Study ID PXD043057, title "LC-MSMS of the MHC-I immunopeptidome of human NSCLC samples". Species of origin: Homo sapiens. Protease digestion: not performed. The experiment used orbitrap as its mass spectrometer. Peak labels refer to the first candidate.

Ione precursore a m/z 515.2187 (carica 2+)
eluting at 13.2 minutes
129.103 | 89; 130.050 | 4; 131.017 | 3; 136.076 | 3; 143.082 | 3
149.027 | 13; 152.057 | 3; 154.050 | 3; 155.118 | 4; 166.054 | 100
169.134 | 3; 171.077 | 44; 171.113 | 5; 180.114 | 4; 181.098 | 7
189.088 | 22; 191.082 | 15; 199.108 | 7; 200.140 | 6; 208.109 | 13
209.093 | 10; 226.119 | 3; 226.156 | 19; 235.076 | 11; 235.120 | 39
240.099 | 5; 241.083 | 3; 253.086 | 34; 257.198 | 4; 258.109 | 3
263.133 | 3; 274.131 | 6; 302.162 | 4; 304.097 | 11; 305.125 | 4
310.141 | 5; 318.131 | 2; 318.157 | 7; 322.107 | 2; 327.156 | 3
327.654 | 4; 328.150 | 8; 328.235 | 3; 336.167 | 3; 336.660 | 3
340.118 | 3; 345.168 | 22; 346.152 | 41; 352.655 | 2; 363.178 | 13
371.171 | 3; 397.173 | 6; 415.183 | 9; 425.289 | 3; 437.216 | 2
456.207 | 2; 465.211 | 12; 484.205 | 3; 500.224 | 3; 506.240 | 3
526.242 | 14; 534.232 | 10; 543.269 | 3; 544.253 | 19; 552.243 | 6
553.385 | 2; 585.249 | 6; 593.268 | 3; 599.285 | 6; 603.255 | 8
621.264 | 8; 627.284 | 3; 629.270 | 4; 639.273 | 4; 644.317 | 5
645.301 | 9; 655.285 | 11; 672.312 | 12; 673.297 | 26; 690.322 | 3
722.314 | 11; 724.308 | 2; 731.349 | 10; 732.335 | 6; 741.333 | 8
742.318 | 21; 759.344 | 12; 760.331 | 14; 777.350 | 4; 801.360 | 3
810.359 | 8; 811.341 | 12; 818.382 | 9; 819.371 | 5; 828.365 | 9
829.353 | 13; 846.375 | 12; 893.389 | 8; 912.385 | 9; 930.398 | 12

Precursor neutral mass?
In daltons, 1028.423, from (m/z − 1.00728) × 2.

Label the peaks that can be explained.
y1+ at 166.054, y2+ at 253.086, y3+ at 340.118, b2+ at 226.119, b3+ at 363.178, b6+ at 690.322, b7+ at 777.350, y2-CH4SO+ at 189.088, y2-H2O+ at 235.076, y3-H2O+ at 322.107, b2-H2O+ at 208.109, b2-NH3+ at 209.093, b3-H2O+ at 345.168, b3-NH3+ at 346.152, b5-H2O+ at 543.269, b5-NH3+ at 544.253, b6-H2O+ at 672.312, b6-NH3+ at 673.297, b6-H2O++ at 336.660, b7-H2O+ at 759.344, b7-NH3+ at 760.331, b8-H2O+ at 846.375, internal PTE-H2O at 310.141, internal TES at 318.131, internal HPT-H2O at 318.157, internal PTE at 328.150, internal HPT at 336.167, internal PTES at 415.183, internal HPTE at 465.211

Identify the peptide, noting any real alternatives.
QPHPTESSM(+15.99)
Probability: 99%

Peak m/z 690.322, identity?
The ion b6+ accounts for m/z 690.322: the first 6 residues (QPHPTE), charge 1+.

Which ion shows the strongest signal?
At m/z 166.054 the ion is y1+, which denotes the last residue (M), charge 1+.

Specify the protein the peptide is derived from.
Friend leukemia integration 1 transcription factor (FLI1, Q01543), residues 370 to 378.

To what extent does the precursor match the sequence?
Computed m/z 515.2189, giving -0.4 ppm error.